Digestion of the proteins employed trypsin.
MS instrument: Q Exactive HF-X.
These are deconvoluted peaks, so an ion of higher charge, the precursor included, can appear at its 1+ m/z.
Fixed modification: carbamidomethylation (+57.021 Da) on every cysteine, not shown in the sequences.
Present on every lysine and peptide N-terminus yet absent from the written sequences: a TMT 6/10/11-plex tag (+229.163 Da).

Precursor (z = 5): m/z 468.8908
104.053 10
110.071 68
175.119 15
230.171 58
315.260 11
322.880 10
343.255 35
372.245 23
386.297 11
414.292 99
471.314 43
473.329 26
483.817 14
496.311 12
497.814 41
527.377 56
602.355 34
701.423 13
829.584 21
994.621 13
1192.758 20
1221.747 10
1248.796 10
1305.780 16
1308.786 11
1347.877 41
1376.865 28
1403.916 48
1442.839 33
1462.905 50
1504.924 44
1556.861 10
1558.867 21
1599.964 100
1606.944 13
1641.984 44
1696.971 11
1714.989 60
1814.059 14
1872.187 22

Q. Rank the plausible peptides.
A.
  IAIVN[+0.9840]HDKCKPK [0.95]

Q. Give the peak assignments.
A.
  473.33 y2 +PK
  1347.88 y5 +KCK
  1462.91 y6 +D
  1599.96 y7 +H
  1714.99 y8 +N[+0.9840]
  1814.06 y9 +V
  343.26 b1 +I
  414.29 b2 +A
  527.38 b3 +I
  1696.97 y8-H2O
  315.26 a1
  386.30 a2
  110.07 imm H
  230.17 intact tag